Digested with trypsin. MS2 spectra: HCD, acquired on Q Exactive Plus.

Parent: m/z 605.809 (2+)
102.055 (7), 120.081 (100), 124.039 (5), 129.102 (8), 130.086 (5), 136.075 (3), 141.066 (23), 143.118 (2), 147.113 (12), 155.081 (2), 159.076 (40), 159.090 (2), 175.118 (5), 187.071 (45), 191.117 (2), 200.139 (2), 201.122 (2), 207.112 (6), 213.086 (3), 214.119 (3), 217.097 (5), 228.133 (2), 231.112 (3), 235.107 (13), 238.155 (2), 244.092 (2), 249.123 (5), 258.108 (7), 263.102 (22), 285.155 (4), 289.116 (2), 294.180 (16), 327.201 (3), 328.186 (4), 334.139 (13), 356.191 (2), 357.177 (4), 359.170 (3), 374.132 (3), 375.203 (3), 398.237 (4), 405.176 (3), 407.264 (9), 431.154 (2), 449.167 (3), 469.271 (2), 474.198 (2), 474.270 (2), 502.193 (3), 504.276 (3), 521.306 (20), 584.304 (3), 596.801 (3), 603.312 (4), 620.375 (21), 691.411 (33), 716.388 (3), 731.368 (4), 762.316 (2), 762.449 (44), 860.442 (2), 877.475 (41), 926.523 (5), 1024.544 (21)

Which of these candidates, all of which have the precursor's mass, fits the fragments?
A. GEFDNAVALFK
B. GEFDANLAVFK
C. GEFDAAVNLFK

Which one? C, GEFDAAVNLFK.

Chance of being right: 0.99
Peak identities: 102.055 immonium E | 120.081 immonium F | 129.102 y1-H2O | 130.086 y1-NH3 | 147.113 y1 | 159.076 a2 | 187.071 b2 | 200.139 internal NL-CO | 214.119 internal VN | 228.133 internal NL | 235.107 internal FD-CO | 258.108 internal DAA | 263.102 internal FD | 285.155 internal AVN | 294.180 y2 | 327.201 internal VNL | 334.139 b3 | 356.191 internal AAVN | 357.177 internal DAAV | 375.203 internal NLF | 398.237 internal AVNL | 405.176 internal FDAA | 407.264 y3 | 431.154 b4-H2O | 449.167 b4 | 474.270 internal VNLF | 502.193 b5-H2O | 504.276 y4-NH3 | 521.306 y4 | 596.801 p-H2O²⁺ | 620.375 y5 | 691.411 y6 | 762.449 y7 | 860.442 y8-NH3 | 877.475 y8 | 1024.544 y9